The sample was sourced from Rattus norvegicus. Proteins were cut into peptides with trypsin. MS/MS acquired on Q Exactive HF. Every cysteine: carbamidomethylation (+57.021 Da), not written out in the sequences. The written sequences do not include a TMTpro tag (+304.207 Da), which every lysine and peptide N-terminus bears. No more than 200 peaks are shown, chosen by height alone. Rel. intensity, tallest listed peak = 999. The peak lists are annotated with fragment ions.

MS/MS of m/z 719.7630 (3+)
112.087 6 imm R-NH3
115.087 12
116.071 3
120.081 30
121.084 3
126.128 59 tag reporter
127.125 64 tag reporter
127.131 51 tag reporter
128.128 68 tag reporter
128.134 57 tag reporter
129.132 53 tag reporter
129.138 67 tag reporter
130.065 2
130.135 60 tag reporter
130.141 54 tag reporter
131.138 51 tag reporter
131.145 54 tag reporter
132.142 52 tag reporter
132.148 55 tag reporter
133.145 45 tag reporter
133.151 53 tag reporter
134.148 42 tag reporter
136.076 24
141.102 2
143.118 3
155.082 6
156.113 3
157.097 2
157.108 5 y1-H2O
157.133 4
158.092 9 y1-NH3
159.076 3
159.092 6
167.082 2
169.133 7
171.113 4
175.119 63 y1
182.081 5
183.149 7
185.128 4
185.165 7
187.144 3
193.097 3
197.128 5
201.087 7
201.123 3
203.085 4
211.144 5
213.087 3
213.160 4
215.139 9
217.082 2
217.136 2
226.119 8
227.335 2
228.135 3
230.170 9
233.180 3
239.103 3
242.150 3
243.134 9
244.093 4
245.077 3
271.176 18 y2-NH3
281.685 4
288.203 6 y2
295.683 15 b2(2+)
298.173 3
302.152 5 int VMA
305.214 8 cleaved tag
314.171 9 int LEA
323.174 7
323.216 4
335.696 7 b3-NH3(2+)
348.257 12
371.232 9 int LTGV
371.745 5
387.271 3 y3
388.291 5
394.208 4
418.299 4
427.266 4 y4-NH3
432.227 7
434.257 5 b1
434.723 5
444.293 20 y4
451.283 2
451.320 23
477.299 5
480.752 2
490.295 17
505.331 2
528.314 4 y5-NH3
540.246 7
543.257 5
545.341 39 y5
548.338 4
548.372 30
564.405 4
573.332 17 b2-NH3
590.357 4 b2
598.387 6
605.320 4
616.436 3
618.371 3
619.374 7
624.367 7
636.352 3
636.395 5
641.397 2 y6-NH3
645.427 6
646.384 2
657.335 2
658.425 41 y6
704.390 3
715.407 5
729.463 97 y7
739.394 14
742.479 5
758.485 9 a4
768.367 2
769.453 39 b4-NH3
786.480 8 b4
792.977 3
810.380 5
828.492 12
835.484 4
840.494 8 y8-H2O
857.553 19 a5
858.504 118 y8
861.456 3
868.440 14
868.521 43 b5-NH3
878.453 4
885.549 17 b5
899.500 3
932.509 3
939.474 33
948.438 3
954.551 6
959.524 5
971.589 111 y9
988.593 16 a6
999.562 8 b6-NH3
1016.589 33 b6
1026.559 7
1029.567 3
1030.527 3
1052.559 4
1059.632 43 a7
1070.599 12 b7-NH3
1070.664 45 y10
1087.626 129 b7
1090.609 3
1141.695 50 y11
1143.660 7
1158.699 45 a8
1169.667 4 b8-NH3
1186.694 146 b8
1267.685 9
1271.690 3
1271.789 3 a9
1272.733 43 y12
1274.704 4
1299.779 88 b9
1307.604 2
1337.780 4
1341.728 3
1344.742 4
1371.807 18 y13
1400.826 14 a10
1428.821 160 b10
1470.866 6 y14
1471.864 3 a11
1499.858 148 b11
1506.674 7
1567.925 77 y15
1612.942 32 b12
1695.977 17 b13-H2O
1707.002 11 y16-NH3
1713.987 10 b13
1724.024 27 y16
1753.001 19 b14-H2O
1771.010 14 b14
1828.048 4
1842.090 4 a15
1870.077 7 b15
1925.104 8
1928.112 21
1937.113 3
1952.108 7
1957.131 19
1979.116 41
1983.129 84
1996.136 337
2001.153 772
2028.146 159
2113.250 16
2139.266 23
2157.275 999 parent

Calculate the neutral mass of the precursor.
Result 2156.267 Da; calc: (m/z − 1.00728) × 3.

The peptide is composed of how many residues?
Residues: 17.

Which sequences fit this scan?
#1 ERPVVMAVLEALTGVLR [99%]

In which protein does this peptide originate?
Importin 4 (Predicted), isoform CRA_b (Ipo4, A6KH24), residues 765 to 781 (not unique: other genes encoding it, 1).

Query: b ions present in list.
b1, b2, b4, b5, b6, b7, b8, b9, b10, b11, b12, b13, b14 and b15.

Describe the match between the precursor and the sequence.
We calculate m/z 719.7631, so the error is -0.2 ppm.